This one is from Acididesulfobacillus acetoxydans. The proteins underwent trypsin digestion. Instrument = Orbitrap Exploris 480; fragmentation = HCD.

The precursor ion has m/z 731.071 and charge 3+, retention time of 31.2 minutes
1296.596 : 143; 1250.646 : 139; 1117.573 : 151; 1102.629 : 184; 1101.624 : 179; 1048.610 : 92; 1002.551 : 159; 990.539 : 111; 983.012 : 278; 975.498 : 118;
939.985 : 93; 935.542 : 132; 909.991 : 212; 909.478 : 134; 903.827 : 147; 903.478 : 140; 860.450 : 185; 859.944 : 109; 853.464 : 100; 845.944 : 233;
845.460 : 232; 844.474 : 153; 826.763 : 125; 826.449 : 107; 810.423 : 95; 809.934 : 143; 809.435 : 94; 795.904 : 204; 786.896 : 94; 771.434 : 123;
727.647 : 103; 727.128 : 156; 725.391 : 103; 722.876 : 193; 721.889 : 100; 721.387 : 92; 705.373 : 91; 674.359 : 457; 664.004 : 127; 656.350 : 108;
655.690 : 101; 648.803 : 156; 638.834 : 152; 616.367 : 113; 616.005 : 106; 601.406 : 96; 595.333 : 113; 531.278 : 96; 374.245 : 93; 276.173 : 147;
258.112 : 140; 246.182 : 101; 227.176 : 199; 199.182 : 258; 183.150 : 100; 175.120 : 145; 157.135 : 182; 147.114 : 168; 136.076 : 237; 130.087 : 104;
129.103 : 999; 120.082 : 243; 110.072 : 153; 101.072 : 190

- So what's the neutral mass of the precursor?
  By the relation M = (m/z − 1.00728) × 3, M is 2190.191 Da.

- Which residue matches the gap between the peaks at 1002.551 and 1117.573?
  Measured gap 115.022 versus residue mass 115.027: a match to aspartate (D).

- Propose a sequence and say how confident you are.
  LLFKVSEEKDSALDEIQVK
Conf.: confident, 99%

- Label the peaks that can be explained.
  101.072 (immonium Q), 120.082 (immonium F), 129.103 (y1-H2O), 130.087 (y1-NH3), 147.114 (y1), 199.182 (a2), 227.176 (b2), 246.182 (y2), 374.245 (b3), 595.333 (b10++), 601.406 (b5), 616.367 (y5), 638.834 (b11++), 674.359 (b12++), 721.889 (b13-H2O++), 725.391 (p-NH3+++), 786.896 (y14-H2O++), 795.904 (y14++), 844.474 (y7), 909.478 (b16++), 983.012 (y17++), 1002.551 (y9), 1117.573 (y10)

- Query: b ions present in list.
  b2, b3, b5, b10, b11, b12 and b16.